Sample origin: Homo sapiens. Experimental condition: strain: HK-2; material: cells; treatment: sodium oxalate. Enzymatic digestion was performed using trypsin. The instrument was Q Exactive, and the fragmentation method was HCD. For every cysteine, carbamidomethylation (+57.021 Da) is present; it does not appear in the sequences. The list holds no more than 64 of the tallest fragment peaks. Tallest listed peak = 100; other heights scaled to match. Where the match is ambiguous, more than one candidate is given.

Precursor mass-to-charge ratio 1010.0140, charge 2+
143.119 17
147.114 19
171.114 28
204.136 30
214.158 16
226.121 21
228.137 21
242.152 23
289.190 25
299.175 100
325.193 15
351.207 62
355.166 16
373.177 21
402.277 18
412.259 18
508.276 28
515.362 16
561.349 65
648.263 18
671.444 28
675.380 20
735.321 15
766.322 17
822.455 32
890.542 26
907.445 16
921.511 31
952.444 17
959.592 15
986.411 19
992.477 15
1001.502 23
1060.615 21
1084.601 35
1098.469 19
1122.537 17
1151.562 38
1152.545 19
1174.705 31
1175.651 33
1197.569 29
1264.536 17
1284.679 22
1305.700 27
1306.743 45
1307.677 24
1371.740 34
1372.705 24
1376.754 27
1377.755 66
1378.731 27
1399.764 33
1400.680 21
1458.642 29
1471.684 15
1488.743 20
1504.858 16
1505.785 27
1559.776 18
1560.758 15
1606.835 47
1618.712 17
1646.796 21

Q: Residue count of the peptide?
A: 18 residues.

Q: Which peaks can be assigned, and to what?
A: {"147.114": "y1 +K", "204.136": "y2 +G", "351.207": "y3 +F", "561.349": "y5 +PI", "675.380": "y6 +N", "822.455": "y7 +F", "921.511": "y8 +V", "1084.601": "y9 +Y", "1284.679": "y11 +SL", "1371.740": "y12 +S", "1559.776": "y14 +GM", "1646.796": "y15 +S", "373.177": "b3 +DKE", "648.263": "b6 +SGM", "1098.469": "b10", "1197.569": "b11 +V", "1458.642": "b13 +FN", "226.121": "b2-18", "355.166": "b3-18", "1001.502": "precursor-17^2+"}

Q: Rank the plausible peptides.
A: DKESGMSSLYVFNPIFGK [almost certain, 99%]
Likely co-fragmented peptide: AVQLTQAMDTSTVGVLLAAK, charge 2, m/z 1009.07; its peaks: b2 171.114, y3 289.190, b3 299.175, b4 412.259, y5 515.362, y7 671.444, y14 1376.754